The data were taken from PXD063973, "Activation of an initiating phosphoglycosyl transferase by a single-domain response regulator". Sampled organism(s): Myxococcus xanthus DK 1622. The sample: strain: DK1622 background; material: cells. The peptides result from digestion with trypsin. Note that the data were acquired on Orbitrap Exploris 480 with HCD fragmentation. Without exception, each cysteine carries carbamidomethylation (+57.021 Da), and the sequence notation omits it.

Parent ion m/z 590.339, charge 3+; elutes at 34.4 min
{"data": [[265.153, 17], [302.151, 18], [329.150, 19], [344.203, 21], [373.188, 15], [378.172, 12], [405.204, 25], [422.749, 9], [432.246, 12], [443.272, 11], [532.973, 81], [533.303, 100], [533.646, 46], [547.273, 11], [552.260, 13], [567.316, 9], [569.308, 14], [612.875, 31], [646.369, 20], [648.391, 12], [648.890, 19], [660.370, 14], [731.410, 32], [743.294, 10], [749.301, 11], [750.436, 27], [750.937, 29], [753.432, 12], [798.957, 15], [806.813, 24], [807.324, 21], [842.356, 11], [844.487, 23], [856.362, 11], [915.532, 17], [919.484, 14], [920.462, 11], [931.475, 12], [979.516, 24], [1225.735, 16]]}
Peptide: TAPGFAPVLALALDKER
Probability correct: 99%
Mods: none | Chemical formula: C81H133N21O23 | Explained intensity: 54% | Bonds covered: 8 of 16 | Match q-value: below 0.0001 | Source protein: Arginine repressor (argR, Q1D266) | Residues: 88-104 | Protein's organism: Myxococcus xanthus | Measured neutral mass: 1767.995 Da | Residues the ladder does not order: T1-A2, G4-F5, P7-L9, L13-R17
Fragment annotation: 660.370 = y5, 731.410 = y6, 844.487 = y7, 422.749 = y7²⁺, 915.532 = y8, 612.875 = y11²⁺, 648.391 = y12²⁺, 750.436 = y14²⁺, 798.957 = y15²⁺, 532.973 = y15³⁺, 302.151 = internal-PGF, 373.188 = internal-APGF, 569.308 = internal-PGFAPV, 533.303 = y15³⁺ iso1, 648.890 = y12²⁺ iso1, 750.937 = y14²⁺ iso1